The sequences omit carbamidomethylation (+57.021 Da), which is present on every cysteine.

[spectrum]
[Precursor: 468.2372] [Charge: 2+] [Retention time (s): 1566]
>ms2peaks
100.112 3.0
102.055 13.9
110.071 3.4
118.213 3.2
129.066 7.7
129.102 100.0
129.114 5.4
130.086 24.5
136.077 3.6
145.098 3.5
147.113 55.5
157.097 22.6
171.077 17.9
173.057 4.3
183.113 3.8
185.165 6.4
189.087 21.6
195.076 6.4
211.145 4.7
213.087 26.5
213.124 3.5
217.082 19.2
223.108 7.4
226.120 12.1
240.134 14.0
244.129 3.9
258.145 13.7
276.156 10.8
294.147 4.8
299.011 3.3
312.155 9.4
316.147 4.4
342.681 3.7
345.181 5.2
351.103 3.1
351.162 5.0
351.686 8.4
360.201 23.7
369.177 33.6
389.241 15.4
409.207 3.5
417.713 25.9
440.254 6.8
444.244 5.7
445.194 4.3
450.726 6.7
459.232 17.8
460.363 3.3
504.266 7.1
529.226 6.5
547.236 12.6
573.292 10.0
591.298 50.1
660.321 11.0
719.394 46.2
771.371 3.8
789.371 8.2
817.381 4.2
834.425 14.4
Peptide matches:
  TDKSDLEK	99%
PTMs: none
Formula: C38H66N10O17
Theoretical neutral mass: 934.4607 Da
Precursor error: -1.0 ppm
Matched intensity: 68%
Backbone bonds with an ion: 7 of 7
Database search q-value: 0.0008
Protein match: Thioredoxin (RvY_10794-1, A0A1D1VDX6)
Species: Ramazzottius varieornatus
Precursor neutral mass: 934.460 Da
Peptide ends: one end was not made by the enzyme
Order taken from the database: none
Assigned peaks:
129.102 y1-H2O
147.113 y1
591.298 y5
719.394 y6
417.713 y7^2
130.086 y1-NH3
360.201 y6^2
189.087 a2
217.082 b2
459.232 parent-H2O^2
389.241 y3
834.425 y7
102.055 immonium E
258.145 y2-H2O
547.236 b5
660.321 b6
276.156 y2
573.292 y5-H2O
351.686 y6-NH3^2
789.371 b7
504.266 y4
529.226 b5-H2O
444.244 internal KSDL
345.181 b3
445.194 internal SDLE
244.129 internal DK
409.207 y7-NH3^2

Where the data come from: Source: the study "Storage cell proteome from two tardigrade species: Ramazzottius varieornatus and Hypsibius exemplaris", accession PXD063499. Species in the dataset: Ramazzottius varieornatus and Hypsibius exemplaris. Sample details: material: storage cells; treatment: starved 48 h. Proteins were cut into peptides with trypsin. Instrument: Orbitrap Exploris 480, HCD.